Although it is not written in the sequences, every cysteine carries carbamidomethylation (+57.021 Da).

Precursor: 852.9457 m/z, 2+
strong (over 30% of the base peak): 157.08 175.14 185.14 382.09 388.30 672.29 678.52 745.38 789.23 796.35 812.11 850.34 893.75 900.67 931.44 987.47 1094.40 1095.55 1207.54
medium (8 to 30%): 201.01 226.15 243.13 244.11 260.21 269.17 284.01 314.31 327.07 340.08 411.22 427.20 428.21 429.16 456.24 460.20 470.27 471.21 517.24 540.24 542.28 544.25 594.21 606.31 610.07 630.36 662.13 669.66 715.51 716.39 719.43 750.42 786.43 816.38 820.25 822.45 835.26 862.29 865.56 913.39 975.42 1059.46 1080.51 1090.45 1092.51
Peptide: AIAGNAIYDADIEAGIK
Certainty: 99%
Error: +2.2 ppm
Share of listed intensity explained: 34%
Bonds covered: 11 of 16
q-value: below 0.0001
Source protein: Transaldolase (tal, Q118F4)
Protein positions: 53-69
Species: Trichodesmium erythraeum
Measured neutral mass: 1703.877 Da
Order not fixed by the main ion series: A1-I2, A3-N5, A14-G15, I16-K17
Peaks accounted for:
157.08,a2
185.14,b2
243.13,y2-NH3
260.21,y2
388.30,y4
427.20,b5
470.27,a6
517.24,y5
594.21,b7-NH3
630.36,y6
745.38,y7
816.38,y8
913.39,y9-H2O
931.44,y9
1094.40,y10
1095.55,y10+i
1207.54,y11

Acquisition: The sample analysed here came from Trichodesmium erythraeum IMS101. Recorded for this sample: strain: IMS101. Enzyme used for proteolysis: trypsin. Instrument used: Orbitrap Fusion. Fragments were measured at unit resolution, so match them within 0.5 m/z.